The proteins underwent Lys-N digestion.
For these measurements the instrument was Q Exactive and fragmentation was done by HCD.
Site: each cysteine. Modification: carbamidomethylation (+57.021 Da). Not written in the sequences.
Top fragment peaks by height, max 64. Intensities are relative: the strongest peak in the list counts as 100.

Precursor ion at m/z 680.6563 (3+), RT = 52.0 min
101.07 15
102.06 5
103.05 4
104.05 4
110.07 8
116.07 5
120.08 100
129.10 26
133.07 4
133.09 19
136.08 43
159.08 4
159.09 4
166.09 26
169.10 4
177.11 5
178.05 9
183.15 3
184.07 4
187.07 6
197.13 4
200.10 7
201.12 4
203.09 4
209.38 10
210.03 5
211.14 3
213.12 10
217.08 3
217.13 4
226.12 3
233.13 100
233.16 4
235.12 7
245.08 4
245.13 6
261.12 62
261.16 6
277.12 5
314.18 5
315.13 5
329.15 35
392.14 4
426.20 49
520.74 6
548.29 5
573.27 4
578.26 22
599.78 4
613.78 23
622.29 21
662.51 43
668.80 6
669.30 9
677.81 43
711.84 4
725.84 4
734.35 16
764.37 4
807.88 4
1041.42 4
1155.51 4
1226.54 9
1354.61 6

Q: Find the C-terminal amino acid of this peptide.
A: Phenylalanine (F).

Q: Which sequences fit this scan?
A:
- KNAPHSEFEDAQLFPYF - very high

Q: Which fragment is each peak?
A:
int. PY-CO: 233.13
imm F: 120.08
int. PY: 261.12
y3: 426.20
b12²⁺: 677.81
imm Y: 136.08
y2: 329.15
y1: 166.09
b11²⁺: 613.78
b10²⁺: 578.26
b13²⁺: 734.35
imm Q: 101.07
b11: 1226.54
b12-NH3²⁺: 669.30
imm H: 110.07
int. PH: 235.12
int. AQ: 200.10
b12-H2O²⁺: 668.80
int. LF: 261.16
int. DA: 187.07
b12: 1354.61
int. FP: 245.13
b9²⁺: 520.74
imm E: 102.06
b5: 548.29
int. EF: 277.12
int. DAQ: 315.13
b3: 314.18
int. LF-CO: 233.16
y4: 573.27
int. AP: 169.10
int. FP-CO: 217.13
int. ED: 245.08
int. DA-CO: 159.08
b14²⁺: 807.88
int. FED: 392.14
b13-NH3²⁺: 725.84
b7: 764.37
b10: 1155.51
b2-NH3: 226.12
int. SE: 217.08

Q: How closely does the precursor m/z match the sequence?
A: m/z (calc) = 680.6548; error = +2.2 ppm.

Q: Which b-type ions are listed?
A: b3, b5, b7, b9, b10, b11, b12, b13 and b14.

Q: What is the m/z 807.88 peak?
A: That peak, m/z 807.88, is b14²⁺: the first 14 residues (KNAPHSEFEDAQLF), charge 2+.